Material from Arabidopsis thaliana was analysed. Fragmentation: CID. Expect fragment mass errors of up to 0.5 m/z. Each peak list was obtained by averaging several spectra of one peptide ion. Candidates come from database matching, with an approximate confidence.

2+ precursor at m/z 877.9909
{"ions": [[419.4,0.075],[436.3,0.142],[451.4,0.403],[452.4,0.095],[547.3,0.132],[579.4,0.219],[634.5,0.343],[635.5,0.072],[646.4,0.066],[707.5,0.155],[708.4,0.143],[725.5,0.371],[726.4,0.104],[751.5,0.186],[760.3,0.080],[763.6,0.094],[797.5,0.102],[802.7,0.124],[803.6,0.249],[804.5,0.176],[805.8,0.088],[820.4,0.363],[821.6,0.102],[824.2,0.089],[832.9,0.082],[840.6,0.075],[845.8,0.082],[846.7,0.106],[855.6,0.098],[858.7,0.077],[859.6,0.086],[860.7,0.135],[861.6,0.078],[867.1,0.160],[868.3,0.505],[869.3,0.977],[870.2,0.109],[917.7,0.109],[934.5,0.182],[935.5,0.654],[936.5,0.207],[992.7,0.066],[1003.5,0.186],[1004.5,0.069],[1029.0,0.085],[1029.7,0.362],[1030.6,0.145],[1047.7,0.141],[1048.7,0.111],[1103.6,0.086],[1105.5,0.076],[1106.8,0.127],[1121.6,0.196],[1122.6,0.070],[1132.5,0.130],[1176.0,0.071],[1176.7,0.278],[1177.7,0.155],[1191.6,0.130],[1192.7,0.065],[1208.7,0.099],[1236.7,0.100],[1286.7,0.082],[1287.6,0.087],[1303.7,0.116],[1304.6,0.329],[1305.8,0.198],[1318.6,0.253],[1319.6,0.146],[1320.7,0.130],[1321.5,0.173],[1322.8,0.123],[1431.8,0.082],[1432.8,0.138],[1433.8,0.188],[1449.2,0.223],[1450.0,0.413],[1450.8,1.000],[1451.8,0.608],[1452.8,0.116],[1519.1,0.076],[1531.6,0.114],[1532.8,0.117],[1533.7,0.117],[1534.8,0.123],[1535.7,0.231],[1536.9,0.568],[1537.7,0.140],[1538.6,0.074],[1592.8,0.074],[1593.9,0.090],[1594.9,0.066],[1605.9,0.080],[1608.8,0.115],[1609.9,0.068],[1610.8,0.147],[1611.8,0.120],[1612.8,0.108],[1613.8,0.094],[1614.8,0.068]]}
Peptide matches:
1. [+304.2054]-TLDEGDQGALK[+304.2054] (very strong)
Modified residues: an iTRAQ 8-plex tag on the N-terminus and an iTRAQ 8-plex tag on K11 | Formula: C61[13C]14H127N19[15N]2O26 | Calculated mass: 1753.9672 Da | Explained intensity: 26% | Backbone bonds with an ion: 6 of 10 | Taxon: Arabidopsis thaliana | Residues the ladder does not order: T1-L2, D6-A9
Interpreted peaks: y1 = 451.4, y1 iso1 = 452.4, b3 = 634.5, b5 or y5 = 820.4, p-H2O^2 = 869.3, y6 = 935.5, y6 iso1 = 936.5, y7 = 992.7, y8-H2O or b8-NH3 = 1103.6, y8 = 1121.6, y8 iso1 = 1122.6, b9 = 1191.6, b9 iso1 = 1192.7, y9 = 1236.7, b10-H2O = 1286.7, b10-NH3 = 1287.6, b10 = 1304.6, b10 iso1 = 1305.8